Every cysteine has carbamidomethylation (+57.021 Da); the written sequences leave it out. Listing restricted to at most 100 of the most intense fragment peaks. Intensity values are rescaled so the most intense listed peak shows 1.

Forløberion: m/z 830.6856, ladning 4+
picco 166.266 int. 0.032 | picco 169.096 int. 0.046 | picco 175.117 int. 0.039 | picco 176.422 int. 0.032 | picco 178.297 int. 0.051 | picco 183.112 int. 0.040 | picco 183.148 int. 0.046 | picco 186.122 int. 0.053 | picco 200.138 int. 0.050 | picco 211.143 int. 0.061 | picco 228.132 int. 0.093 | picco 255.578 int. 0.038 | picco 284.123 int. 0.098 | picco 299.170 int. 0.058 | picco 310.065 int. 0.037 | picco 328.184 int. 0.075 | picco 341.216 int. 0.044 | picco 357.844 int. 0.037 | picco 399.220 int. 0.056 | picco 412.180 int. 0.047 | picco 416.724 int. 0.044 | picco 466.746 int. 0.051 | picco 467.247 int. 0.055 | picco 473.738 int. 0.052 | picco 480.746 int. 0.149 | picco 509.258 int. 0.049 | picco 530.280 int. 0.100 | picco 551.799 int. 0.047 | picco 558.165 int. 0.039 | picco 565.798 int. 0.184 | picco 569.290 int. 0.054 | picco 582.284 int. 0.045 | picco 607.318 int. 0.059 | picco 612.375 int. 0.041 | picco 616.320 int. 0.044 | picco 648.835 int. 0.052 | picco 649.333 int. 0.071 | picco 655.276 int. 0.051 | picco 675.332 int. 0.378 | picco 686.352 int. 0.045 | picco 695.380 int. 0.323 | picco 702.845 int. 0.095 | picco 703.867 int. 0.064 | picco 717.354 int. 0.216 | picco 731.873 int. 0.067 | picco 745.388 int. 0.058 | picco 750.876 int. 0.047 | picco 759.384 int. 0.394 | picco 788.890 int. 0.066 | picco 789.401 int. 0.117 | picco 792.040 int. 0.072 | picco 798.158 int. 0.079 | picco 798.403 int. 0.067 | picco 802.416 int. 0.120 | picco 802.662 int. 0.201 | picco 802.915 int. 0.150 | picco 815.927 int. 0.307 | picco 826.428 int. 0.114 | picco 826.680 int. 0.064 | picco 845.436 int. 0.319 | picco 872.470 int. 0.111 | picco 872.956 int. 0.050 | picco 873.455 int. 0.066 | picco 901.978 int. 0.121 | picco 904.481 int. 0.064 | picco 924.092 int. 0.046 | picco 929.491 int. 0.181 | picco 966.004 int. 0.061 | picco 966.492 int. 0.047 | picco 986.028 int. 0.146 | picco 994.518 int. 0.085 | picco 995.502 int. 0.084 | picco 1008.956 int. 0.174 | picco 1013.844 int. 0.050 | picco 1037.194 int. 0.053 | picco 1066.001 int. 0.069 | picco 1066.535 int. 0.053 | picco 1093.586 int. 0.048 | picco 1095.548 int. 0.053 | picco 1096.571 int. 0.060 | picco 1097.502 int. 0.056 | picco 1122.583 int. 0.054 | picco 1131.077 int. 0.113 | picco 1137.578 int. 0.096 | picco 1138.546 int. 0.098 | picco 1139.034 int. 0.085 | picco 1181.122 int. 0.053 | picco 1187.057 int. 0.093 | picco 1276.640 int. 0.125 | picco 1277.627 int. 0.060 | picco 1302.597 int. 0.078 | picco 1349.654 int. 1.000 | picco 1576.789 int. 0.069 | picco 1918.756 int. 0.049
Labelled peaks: {"y1": 175.117, "y6++": 416.724, "y8": 1066.535, "y9": 1137.578, "y9++": 569.290, "y11": 1349.654, "y11++": 675.332, "y12++": 731.873, "y13": 1576.789, "y13++": 788.890, "y14++": 845.436, "y15++": 901.978, "y16++": 966.004, "y17++": 994.518, "y20++": 1131.077, "y29+++": 1037.194, "b2": 211.143, "b6": 582.284, "b10++": 480.746, "b11++": 530.280, "b12++": 565.798, "b13++": 616.320, "b16++": 759.384, "b17++": 815.927, "b18++": 872.470, "b19++": 929.491, "b20++": 986.028, "b13-H2O++": 607.318, "b15-H2O++": 686.352, "b16-NH3++": 750.876, "a2": 183.148, "p-NH3++++": 826.428, "PA internal": 169.096, "LN-CO internal": 200.138, "LN internal": 228.132, "PAD internal": 284.123, "QGI internal": 299.170, "ILN internal": 341.216, "PADQ internal": 412.180, "PDAYAH internal": 655.276, "p-NH3++++ M+1": 826.680}
First choice: IPADQGIAGHVATTGQILNIPDAYAHPLFYR
Confidence: firm
Competing matches: none
Calculated mass: 3318.7149 Da
Error: -0.5 ppm
Backbone bonds with an ion: 17 of 30
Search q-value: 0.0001
From protein: cGMP-dependent 3',5'-cyclic phosphodiesterase (PDE2A, O00408)
Protein positions: 459-489
Organism: Homo sapiens
Measured neutral mass: 3318.713 Da

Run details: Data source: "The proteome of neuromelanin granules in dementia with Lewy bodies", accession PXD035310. Sample source (organism): Homo sapiens. Protein digestion was performed with trypsin. Spectra were recorded on Orbitrap Fusion Lumos using HCD fragmentation.